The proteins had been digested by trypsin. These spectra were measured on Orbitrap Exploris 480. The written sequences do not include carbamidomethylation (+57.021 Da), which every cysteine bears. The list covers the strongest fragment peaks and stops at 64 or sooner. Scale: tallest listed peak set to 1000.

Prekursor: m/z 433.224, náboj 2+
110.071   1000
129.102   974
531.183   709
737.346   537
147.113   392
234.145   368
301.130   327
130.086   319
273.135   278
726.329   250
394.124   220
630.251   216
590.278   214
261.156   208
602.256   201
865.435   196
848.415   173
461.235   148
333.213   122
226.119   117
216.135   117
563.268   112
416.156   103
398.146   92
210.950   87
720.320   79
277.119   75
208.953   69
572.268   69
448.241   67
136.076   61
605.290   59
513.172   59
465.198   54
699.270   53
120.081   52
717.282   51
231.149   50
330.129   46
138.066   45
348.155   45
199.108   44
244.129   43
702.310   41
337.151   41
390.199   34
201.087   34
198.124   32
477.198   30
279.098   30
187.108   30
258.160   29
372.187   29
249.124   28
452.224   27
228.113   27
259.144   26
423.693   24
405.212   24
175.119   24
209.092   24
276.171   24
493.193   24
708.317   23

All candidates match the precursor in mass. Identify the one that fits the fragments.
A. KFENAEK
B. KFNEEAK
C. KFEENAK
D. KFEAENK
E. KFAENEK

D - KFEAENK. Matched b and y ion counts: 6 for A, 4 for B, 6 for C, 9 for D and 5 for E.

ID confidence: confident, 99%
Explained peaks:
immonium F 120.081
y1-H2O 129.102
y1-NH3 130.086
y1 147.113
y2-NH3 244.129
b2-H2O 258.160
b2-NH3 259.144
y2 261.156
b2 276.171
internal EAE 330.129
internal FEA 348.155
y3-H2O 372.187
y3 390.199
b3 405.212
y4 461.235
internal FEAE 477.198
y5-H2O 572.268
y5 590.278
b5 605.290
b6-NH3 702.310
y6-NH3 720.320
y6 737.346
prec 865.435